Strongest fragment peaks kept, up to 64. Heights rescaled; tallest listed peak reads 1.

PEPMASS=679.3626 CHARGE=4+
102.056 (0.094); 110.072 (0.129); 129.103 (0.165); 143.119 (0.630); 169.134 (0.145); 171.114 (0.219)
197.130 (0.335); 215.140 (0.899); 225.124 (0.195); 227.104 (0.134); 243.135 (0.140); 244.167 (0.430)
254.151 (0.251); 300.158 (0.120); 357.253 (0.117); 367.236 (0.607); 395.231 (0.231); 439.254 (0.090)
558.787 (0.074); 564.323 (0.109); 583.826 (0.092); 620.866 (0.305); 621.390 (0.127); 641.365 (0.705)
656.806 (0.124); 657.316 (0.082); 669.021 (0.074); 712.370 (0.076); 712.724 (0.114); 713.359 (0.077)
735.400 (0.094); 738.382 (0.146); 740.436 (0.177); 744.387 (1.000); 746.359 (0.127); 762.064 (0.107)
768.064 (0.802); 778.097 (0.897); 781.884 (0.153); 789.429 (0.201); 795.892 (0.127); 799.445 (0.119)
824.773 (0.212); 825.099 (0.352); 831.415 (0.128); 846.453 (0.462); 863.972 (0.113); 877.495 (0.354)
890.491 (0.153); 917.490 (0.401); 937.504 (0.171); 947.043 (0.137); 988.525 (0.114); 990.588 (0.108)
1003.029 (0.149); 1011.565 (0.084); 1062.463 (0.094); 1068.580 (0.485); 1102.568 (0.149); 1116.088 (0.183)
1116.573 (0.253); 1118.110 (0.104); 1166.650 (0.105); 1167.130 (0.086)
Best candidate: ELGIAPEMFEKNDIHIHVPAGATPK - 0.99
Mods: none; Matched intensity: 57%; Cleavages seen: 16 of 24; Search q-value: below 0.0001; From protein: Lon protease (lon, A0A4P6HPL7); Residues: 681-705
Peak annotations: 244.167 -> y2 | 641.365 -> y7 | 740.436 -> y8 | 877.495 -> y9 | 439.254 -> y9²⁺ | 990.588 -> y10 | 564.323 -> y11²⁺ | 620.866 -> y12²⁺ | 735.400 -> y14²⁺ | 799.445 -> y15²⁺ | 863.972 -> y16²⁺ | 937.504 -> y17²⁺ | 1003.029 -> y18²⁺ | 669.021 -> y18³⁺ | 1116.088 -> y20²⁺ | 744.387 -> y20³⁺ | 768.064 -> y21³⁺ | 824.773 -> y23³⁺ | 243.135 -> b2 | 300.158 -> b3 | 129.103 -> y1-H2O | 225.124 -> b2-H2O | 395.231 -> b4-H2O | 102.056 -> a1 | 215.140 -> a2 | 143.119 -> int. LG-CO | 169.134 -> int. VP-CO | 171.114 -> int. LG | 197.130 -> int. VP | 227.104 -> int. PE | 110.072 -> imm H
Probable second peptide in the scan: GVVNAAGPFADAIR/2 at m/z 679.37, with 789.429 -> y7 | 846.453 -> y8 | 917.490 -> y9 | 988.525 -> y10 | 1102.568 -> y11

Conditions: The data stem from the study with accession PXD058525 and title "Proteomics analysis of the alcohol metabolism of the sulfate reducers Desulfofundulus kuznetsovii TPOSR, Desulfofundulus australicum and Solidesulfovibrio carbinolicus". Experimental condition: material: cells; genotype: wild type; treatment: electron donor: ethanol; dose: 20 mM; medium: sulfate basal medium with cobalt and vitamin B12; time: mid-exponential phase. The digest was prepared with trypsin. Acquired on Orbitrap Exploris 480 with HCD.